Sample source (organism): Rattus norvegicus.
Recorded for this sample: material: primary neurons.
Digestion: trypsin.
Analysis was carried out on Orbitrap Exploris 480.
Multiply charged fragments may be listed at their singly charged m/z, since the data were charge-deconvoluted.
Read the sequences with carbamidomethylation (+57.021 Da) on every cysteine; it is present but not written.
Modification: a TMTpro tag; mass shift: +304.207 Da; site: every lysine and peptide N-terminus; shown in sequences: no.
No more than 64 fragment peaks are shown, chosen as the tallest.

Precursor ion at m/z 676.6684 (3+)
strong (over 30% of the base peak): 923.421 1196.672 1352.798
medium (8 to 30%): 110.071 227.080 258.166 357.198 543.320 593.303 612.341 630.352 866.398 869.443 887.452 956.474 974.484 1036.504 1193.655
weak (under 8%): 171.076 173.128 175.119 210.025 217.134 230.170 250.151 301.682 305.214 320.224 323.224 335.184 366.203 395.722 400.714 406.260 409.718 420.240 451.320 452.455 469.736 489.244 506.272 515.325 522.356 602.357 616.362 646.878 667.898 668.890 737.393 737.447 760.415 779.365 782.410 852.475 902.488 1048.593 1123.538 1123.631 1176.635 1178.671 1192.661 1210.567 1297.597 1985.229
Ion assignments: 175.119 y1 | 506.272 y4 | 593.303 y5 | 779.365 y7 | 866.398 y8 | 923.421 y9 | 1036.504 y10 | 1123.538 y11 | 1210.567 y12 | 1297.597 y13 | 406.260 b1 | 543.320 b2 | 630.352 b3 | 366.203 b4²⁺ | 409.718 b5²⁺ | 489.244 y4-NH3 | 612.341 b3-H2O | 357.198 b4-H2O²⁺ | 400.714 b5-H2O²⁺ | 887.452 b6-H2O | 974.484 b7-H2O | 515.325 a2 | 602.357 a3 | 110.071 immonium H | 305.214 cleaved tag
Proposed sequence: THSTSSSIGSGESPFSR
Confidence in the match: firm
Precursor mass error: -2.3 ppm
Bonds covered: 13 of 16
Observed mass: 2026.983 Da
Residues the ladder does not order: G11-E12, P14-S16